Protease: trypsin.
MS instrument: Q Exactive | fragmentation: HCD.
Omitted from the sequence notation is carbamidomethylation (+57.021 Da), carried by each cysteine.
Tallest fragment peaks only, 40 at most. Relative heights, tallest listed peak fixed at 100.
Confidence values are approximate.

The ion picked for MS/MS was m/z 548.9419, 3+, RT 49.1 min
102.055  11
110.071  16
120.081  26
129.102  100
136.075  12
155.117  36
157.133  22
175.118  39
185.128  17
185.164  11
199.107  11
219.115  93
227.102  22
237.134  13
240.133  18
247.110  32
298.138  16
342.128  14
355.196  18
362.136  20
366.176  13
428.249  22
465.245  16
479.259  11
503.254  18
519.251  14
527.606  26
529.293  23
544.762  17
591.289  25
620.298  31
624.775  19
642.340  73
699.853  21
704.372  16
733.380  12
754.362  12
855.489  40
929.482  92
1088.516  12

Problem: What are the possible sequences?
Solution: M(ox)VDPEKPQLGMIDR
Confidence: near certain, 99%

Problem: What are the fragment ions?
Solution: E immonium = 102.055, y1 = 175.118, internal-PE-CO = 199.107, a2 = 219.115, internal-PE = 227.102, b2 = 247.110, b3-CH4SO = 298.138, internal-DPE = 342.128, internal-PEK = 355.196, b3 = 362.136, y8²⁺ = 465.245, b9-NH3²⁺ = 519.251, parent-CH4SO³⁺ = 527.606, y9²⁺ = 529.293, y5 = 591.289, y11²⁺ = 642.340, y12²⁺ = 699.853, y6 = 704.372, y8 = 929.482

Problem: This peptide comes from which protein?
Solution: Poly [ADP-ribose] polymerase 1 (PARP1, P09874), residues 143 to 156.

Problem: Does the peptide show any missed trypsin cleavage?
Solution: None.

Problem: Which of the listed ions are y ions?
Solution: y1, y5, y6, y8, y9, y11 and y12.

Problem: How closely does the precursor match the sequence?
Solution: The calculated m/z is 548.9410, so the error is +1.7 ppm.